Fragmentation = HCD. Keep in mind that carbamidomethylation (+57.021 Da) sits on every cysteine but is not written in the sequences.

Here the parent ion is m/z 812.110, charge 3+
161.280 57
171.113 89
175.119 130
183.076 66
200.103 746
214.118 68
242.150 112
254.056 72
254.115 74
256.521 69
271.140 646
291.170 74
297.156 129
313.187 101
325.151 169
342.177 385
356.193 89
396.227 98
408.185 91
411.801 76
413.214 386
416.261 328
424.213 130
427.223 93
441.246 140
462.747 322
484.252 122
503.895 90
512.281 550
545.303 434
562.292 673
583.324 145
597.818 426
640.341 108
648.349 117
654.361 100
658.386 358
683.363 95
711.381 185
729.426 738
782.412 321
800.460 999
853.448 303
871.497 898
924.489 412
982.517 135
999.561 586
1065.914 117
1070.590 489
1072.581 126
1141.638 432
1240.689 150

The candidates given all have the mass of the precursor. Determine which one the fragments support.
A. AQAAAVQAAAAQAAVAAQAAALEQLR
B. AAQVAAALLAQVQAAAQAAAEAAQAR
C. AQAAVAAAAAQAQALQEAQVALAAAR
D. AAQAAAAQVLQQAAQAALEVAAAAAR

AQAAAVQAAAAQAAVAAQAAALEQLR, option A.

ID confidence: 99%
Identified fragments:
171.113 int AV
175.119 y1
183.076 b2-NH3
200.103 b2
214.118 int AAA
242.150 int QL
254.115 b3-NH3
271.140 b3
313.187 int AAAV
325.151 b4-NH3
342.177 b4
413.214 b5
416.261 y3
512.281 b6
545.303 y4
640.341 b7
658.386 y5
711.381 b8
729.426 y6
782.412 b9
800.460 y7
853.448 b10
871.497 y8
924.489 b11
999.561 y9
1070.590 y10
1141.638 y11
1240.689 y12